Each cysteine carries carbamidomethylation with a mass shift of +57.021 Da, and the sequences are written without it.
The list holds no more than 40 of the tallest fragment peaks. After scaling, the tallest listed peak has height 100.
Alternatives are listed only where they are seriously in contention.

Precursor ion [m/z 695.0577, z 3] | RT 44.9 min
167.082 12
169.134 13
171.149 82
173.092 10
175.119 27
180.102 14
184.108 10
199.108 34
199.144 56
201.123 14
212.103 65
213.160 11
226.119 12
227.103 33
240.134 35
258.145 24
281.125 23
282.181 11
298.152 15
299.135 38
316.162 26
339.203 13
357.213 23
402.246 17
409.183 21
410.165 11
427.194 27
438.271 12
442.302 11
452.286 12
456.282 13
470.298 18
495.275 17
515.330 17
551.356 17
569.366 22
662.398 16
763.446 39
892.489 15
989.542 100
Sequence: VVLGSLVPNSQPETFINIR
Est. probability: 0.99
Could also be: -
Molecular formula: C94H155N25O28; Theoretical neutral mass: 2082.1473 Da; Mass error: +1.9 ppm; Explained intensity: 81%; Backbone bonds with an ion: 10 of 18; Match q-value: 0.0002; Neutral mass: 2082.151 Da; Stretches of unproven order: L3-S5, V7-Q11, N17-I18
Assignments: a2 at 171.149, y1 at 175.119, internal-PN-CO at 184.108, internal-PE-CO at 199.108, b2 at 199.144, internal-SL at 201.123, internal-PN at 212.103, internal-VL at 213.160, internal-QP at 226.119, internal-PE at 227.103, internal-LGS-H2O at 240.134, internal-LGS at 258.145, internal-PNS-H2O at 281.125, internal-PNS at 299.135, internal-VLGS at 357.213, y3 at 402.246, internal-PNSQ at 427.194, b5-H2O at 438.271, b5 at 456.282, y8++ at 495.275, y4 at 515.330, b6-H2O at 551.356, b6 at 569.366, y5 at 662.398, y6 at 763.446, y7 at 892.489, y8 at 989.542

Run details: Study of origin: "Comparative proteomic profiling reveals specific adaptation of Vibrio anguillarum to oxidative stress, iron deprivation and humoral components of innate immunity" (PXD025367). Sample details: organism: Vibrio anguillarum. Digestion: trypsin. Mass spectrometer: Q Exactive. Fragmentation method: HCD.